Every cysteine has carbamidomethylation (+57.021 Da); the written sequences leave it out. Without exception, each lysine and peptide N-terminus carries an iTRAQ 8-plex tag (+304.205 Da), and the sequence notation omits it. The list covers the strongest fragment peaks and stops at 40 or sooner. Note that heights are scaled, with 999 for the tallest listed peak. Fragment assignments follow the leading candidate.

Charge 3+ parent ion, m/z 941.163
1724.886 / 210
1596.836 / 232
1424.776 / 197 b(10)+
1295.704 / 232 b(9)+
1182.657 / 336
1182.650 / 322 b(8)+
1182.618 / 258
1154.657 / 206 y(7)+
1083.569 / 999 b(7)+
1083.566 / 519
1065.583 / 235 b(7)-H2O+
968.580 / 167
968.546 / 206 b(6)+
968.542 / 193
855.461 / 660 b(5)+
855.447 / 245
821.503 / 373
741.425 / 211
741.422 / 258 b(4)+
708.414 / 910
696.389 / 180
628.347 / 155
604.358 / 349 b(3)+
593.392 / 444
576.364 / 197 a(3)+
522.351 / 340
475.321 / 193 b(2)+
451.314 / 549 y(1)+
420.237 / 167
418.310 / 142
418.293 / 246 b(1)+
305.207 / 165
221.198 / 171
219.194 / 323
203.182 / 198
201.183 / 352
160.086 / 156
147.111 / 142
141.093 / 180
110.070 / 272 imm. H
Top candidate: LGEHNIDVLEGGEQFIDAEK, probability 0.99
Intensity explained: 43%
Bond coverage: 12 of 19
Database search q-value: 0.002
Precursor neutral mass: 2820.467 Da
Residues the ladder does not order: G11-E13, Q14-E19

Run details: The sample was prepared from Mus musculus. Sample conditions: material: cultured fibroblast cells; time: 24 h treatment; medium: DMEM with 10% fetal bovine serum; mixed in run: normal NIH-3T3 and Ras-transformed NIH-3T3 cells treated with vehicle (DMSO), geldanamycin, PU-H71 or pochoxime A. Protease used: trypsin. Recorded on TripleTOF 5600.